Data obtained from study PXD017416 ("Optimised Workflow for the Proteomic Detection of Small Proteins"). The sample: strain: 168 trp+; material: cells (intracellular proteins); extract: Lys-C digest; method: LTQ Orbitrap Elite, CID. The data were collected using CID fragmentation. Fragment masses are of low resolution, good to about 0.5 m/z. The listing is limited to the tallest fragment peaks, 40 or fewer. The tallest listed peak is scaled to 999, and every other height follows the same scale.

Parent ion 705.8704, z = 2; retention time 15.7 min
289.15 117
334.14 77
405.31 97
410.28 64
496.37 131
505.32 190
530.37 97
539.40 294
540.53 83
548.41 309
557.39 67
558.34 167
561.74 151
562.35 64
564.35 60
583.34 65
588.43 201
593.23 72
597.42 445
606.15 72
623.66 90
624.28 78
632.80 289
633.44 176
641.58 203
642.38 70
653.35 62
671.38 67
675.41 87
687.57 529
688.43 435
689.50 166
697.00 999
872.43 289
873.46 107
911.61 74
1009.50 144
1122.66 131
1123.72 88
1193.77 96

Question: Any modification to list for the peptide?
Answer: Modifications to report: none.

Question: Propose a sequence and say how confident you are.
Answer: EADALTRDHIAAK (secure)

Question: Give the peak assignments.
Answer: y3 (289.15), y5 (539.40), y8 (911.61), y10^2 (548.41), y11^2 (606.15), y12^2 (641.58), b8 (872.43), b9 (1009.50), b9^2 (505.32), b10 (1122.66), b11 (1193.77), b11^2 (597.42), b6-18 (583.34), p-18^2 (697.00), y5 isotope (540.53), b8 isotope (873.46), b10 isotope (1123.72)